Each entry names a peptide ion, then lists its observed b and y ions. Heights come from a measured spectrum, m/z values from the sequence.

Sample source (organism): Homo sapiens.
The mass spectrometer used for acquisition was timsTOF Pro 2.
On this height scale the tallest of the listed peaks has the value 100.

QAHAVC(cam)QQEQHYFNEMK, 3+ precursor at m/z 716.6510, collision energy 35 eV
- (278.153,100%) (y2)
- (334.153,51%) (b6 2+)
- (407.196,12%) (y3)
- (408.199,49%) (b4)
- (507.267,32%) (b5)
- (521.239,33%) (y4)
- (526.733,24%) (b9 2+)
- (590.762,42%) (b10 2+)
- (667.298,26%) (b6)
- (668.307,22%) (y5)
- (741.328,47%) (y11 2+)
- (795.357,22%) (b7)
- (814.357,48%) (b13 2+)
- (821.343,35%) (y12 2+)
- (831.371,29%) (y6)
- (906.396,28%) (y14 2+)
- (968.429,25%) (y7)
- (974.925,37%) (y15 2+)
- (1001.420,28%) (b16 2+)
- (1096.488,22%) (y8)
- (1225.531,27%) (y9)

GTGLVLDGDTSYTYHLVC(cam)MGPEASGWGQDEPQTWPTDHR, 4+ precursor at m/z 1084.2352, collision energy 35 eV
- (312.178,47%) (y2)
- (329.182,66%) (b4)
- (428.250,44%) (b5)
- (633.797,48%) (y10 2+)
- (656.361,56%) (b7)
- (713.383,53%) (b8)
- (811.385,32%) (y6)
- (929.457,32%) (b10)
- (1097.483,35%) (y19 2+)
- (1219.554,100%) (b23 2+)

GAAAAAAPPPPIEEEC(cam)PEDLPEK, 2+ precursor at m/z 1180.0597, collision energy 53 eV
- (373.208,79%) (y3)
- (413.214,86%) (b6)
- (484.251,100%) (b7)
- (601.319,69%) (y5)
- (678.357,60%) (b9)
- (775.410,59%) (b10)
- (872.462,33%) (b11)

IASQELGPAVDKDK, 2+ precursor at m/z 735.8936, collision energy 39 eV
- (505.262,49%) (y4)
- (529.262,34%) (b5)
- (604.330,30%) (y5)
- (642.346,30%) (b6)
- (772.420,59%) (y7)
- (829.441,100%) (y8)
- (867.457,26%) (b9)
- (942.525,26%) (y9)
- (966.525,24%) (b10)
- (1071.568,43%) (y10)
- (1357.696,17%) (y13)

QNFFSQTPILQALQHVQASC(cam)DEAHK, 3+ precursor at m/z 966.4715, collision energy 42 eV
- (243.109,66%) (b2)
- (284.172,81%) (y2)
- (355.209,38%) (y3)
- (390.177,35%) (b3)
- (537.246,76%) (b4)
- (599.278,100%) (y5)
- (624.278,84%) (b5)
- (797.376,52%) (y14 2+)
- (853.384,30%) (b7)
- (917.378,12%) (y8)
- (1023.015,48%) (y18 2+)
- (1073.539,61%) (y19 2+)
- (1137.568,52%) (y20 2+)
- (1144.505,43%) (y10)
- (1181.084,53%) (y21 2+)
- (1254.619,55%) (y22 2+)
- (1281.564,22%) (y11)
- (1328.153,58%) (y23 2+)
- (1593.744,75%) (y14)